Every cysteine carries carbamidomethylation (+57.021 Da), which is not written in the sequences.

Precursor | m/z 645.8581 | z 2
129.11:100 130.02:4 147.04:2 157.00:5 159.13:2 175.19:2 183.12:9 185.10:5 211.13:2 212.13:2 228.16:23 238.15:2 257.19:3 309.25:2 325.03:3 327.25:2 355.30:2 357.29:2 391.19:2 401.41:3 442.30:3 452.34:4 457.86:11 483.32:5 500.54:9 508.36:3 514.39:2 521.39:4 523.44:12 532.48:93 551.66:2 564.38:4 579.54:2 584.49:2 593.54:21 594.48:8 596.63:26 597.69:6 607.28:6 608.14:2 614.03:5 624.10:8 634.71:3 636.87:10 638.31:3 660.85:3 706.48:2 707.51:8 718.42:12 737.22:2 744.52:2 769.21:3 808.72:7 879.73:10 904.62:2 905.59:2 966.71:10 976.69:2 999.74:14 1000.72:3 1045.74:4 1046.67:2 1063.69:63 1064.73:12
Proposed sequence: VKPSATIAM[Oxidation]TQK - 99%
Chemical formula: C55H99N15O18S
Matched peaks:
ion	m/z
y4	523.44
y5	594.48
y6	707.51
y7	808.72
y8	879.73
y9	966.71
y10	1063.69
y10++	532.48
y11++	596.63
b2	228.16
b6	584.49
y10-H2O	1045.74
b10-NH3	999.74
prec-H2O++	636.87
b10-NH3 13C	1000.72
y10 13C	1064.73

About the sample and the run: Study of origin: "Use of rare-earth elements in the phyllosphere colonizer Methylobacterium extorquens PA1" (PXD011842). The material is from Methylorubrum extorquens PA1. Sample conditions: strain: PA1; material: bacterial cells. Proteins were digested with trypsin. The instrument in this experiment was Orbitrap Fusion; ions were fragmented by HCD. MS2 resolution: low (0.5 m/z tolerance).